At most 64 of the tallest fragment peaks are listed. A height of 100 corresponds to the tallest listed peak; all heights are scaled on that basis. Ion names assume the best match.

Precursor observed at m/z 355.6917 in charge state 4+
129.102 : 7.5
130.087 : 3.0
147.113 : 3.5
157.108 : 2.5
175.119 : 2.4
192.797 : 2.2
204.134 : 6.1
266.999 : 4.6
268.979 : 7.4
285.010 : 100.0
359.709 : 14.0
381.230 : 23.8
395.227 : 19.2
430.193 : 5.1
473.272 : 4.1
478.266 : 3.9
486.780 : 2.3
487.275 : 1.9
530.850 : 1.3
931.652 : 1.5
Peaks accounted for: 129.102 = y1-H2O, 130.087 = y1-NH3, 147.113 = y1, 204.134 = y2, 359.709 = b6^2, 395.227 = b7^2, 430.193 = y4-NH3, 478.266 = b9-H2O^2, 487.275 = b9^2
Proposed sequence: RPRPPNAPSQDGK
Match confidence: 90%
PTMs: none | Calculated monoisotopic mass: 1418.7379 Da | Error: -0.1 ppm | Explained intensity: 30% | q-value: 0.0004 | Taxon: Homo sapiens | Neutral mass: 1418.738 Da

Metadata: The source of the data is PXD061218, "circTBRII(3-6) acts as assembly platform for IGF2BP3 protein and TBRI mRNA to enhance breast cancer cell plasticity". The biological source of the sample is Homo sapiens. Experimental condition: strain: MDA-MB-231; material: cell lysate; extract: RNA pull-down with biotinylated antisense probe, on-bead tryptic digest. The digest was prepared with trypsin. The instrument was Orbitrap Exploris 480, and the fragmentation method was HCD.